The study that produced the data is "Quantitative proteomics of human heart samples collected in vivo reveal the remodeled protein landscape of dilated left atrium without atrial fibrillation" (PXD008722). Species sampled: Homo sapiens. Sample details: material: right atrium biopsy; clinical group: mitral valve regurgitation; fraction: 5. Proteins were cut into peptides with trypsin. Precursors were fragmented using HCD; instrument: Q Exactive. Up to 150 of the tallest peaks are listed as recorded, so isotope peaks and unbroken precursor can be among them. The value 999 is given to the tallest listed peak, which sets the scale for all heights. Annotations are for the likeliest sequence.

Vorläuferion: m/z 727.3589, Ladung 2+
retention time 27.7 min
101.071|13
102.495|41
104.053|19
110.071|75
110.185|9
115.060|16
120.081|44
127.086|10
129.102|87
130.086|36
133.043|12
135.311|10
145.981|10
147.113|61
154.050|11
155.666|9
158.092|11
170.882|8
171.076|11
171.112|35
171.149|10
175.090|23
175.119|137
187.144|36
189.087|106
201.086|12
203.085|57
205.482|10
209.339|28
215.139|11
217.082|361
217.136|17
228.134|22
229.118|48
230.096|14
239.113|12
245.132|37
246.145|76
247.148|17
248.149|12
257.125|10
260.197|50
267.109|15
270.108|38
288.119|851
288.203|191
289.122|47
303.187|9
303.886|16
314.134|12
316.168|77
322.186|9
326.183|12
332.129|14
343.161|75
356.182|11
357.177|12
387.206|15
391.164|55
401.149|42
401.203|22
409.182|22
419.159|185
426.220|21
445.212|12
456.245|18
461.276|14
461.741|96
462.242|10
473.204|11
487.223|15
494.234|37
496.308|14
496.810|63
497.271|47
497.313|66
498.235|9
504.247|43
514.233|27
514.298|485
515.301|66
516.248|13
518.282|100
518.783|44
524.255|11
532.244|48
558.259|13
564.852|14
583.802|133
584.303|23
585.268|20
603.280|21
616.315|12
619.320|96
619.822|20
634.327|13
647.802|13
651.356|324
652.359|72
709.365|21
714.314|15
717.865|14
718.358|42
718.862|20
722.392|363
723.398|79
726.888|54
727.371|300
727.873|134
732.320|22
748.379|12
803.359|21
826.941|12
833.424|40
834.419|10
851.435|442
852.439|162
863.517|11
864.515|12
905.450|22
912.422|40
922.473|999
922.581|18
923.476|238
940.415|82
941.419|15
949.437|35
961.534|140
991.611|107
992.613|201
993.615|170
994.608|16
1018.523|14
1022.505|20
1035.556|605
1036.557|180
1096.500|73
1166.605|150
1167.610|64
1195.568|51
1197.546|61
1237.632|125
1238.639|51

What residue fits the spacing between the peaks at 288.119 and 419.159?
The separation is 131.040, consistent with methionine (M) at residue mass 131.040.

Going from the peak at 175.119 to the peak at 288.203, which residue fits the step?
For a gap of 113.084, the match is leucine or isoleucine (L/I), with residue mass 113.084.

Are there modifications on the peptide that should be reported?
No, nothing to report.

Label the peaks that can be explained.
- 175.119: y1 +R
- 288.203: y2 +I
- 514.298: y4 +PE
- 651.356: y5 +H
- 722.392: y6 +A
- 851.435: y7 +E
- 426.220: y7²⁺
- 922.473: y8 +A
- 461.741: y8²⁺
- 1035.556: y9 +L
- 518.282: y9²⁺
- 1166.605: y10 +M
- 583.802: y10²⁺
- 1237.632: y11 +A
- 619.320: y11²⁺
- 217.082: b2 +SE
- 288.119: b3 +A
- 419.159: b4 +M
- 532.244: b5 +L
- 603.280: b6 +A
- 732.320: b7 +E
- 803.359: b8 +A
- 940.415: b9 +H
- 158.092: y1-NH3
- 497.271: y4-NH3
- 634.327: y5-NH3
- 833.424: y7-H2O
- 905.450: y8-NH3
- 1018.523: y9-NH3
- 270.108: b3-H2O
- 401.149: b4-H2O
- 514.233: b5-H2O
- 585.268: b6-H2O
- 714.314: b7-H2O
- 189.087: a2
- 391.164: a4
- 504.247: a5
- 912.422: a9
- 718.358: precursor-H2O²⁺
- 175.090: int. AM-CO
- 201.086: int. EA
- 203.085: int. AM
- 217.136: int. ML-CO
- 245.132: int. ML
- 316.168: int. AML
- 332.129: int. EAM
- 387.206: int. AMLA
- 409.182: int. AEAH
- 445.212: int. EAML
- 104.053: Imm-M
- 110.071: Imm-H
- 289.122: b3 iso1
- 462.242: y8²⁺ iso1
- 515.301: y4 iso1
- 518.783: y9²⁺ iso1
- 584.303: y10²⁺ iso1
- 619.822: y11²⁺ iso1
- 652.359: y5 iso1
- 718.862: precursor-H2O²⁺ iso1
- 723.398: y6 iso1
- 852.439: y7 iso1
- 923.476: y8 iso1
- 941.419: b9 iso1
- 1036.557: y9 iso1
- 1167.610: y10 iso1
- 1238.639: y11 iso1

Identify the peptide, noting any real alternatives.
  SEAMLAEAHPEIR	near certain

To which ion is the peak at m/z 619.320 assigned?
m/z 619.320 is assigned as y11²⁺, that is, the last 11 residues (AMLAEAHPEIR), charge 2+.

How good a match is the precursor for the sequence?
We calculate m/z 727.3588, so the error is +0.1 ppm.

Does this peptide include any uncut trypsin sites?
Missed cleavages: none.

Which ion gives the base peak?
Identity of m/z 922.473: y8 - the last 8 residues (AEAHPEIR), charge 1+.